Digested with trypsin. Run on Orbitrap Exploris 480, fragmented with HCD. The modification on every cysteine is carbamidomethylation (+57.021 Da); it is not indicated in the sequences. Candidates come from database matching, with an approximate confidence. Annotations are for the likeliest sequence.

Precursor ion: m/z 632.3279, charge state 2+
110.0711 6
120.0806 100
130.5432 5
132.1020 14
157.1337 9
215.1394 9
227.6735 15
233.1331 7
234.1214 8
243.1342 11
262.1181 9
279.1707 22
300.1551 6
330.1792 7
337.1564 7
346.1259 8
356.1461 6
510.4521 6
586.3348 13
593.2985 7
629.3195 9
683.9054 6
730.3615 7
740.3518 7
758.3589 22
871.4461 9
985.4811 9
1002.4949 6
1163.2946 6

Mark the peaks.
120.08: imm F
132.10: y1
215.14: a2
243.13: b2
262.12: internal NF
279.17: y2
300.16: b3
346.13: internal TDE
629.32: b6
730.36: a7
740.35: b7-18
758.36: b7
871.45: b8
985.48: b9

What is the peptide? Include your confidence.
LEGLTDEINFL
ID confidence: 99%

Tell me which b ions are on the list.
b2, b3, b6, b7, b8 and b9.

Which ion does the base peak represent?
That peak, m/z 120.0806, is imm F: the immonium ion of phenylalanine.

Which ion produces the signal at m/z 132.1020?
m/z 132.1020 is labelled y1, which refers to the last residue (L), charge 1+.